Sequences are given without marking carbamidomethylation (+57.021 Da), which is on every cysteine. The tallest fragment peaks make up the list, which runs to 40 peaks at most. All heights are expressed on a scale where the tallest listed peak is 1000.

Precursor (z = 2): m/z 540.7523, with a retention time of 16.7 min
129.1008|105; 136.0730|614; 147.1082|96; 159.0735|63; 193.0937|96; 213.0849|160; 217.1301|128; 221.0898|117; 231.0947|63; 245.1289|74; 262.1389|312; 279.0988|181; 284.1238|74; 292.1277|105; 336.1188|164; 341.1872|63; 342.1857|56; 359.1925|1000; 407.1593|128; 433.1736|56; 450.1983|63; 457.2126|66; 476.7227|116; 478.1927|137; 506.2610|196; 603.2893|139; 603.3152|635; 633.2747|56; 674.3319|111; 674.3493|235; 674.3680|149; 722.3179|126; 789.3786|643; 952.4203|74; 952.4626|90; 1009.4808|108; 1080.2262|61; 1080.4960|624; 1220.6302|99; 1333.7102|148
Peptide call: AGYDAPFPDK (0.99)
Mods: none; Molecular formula: C50H69N11O16; Measured neutral mass: 1079.490 Da
Fragment ions: 262.1389 is y2+, 359.1925 is y3+, 506.2610 is y4+, 603.3152 is y5+, 674.3493 is y6+, 789.3786 is y7+, 476.7227 is y8++, 1009.4808 is y9+, 292.1277 is b3+, 407.1593 is b4+, 478.1927 is b5+, 722.3179 is b7+, 129.1008 is y1-H2O+, 341.1872 is y3-H2O+, 450.1983 is a5+, 1080.4960 is prec+, 213.0849 is internal PD, 221.0898 is internal GY, 245.1289 is internal PF, 279.0988 is internal YD, 284.1238 is internal DAP, 336.1188 is internal GYD, 136.0730 is immonium Y

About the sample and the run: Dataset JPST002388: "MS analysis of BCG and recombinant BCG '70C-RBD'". The sample: organism: Mycobacterium bovis BCG; medium: Sauton medium; extract: SDS-PAGE gel band, in-gel trypsin digest. The proteins were cleaved with trypsin. Mass spectrometer: TripleTOF 5600.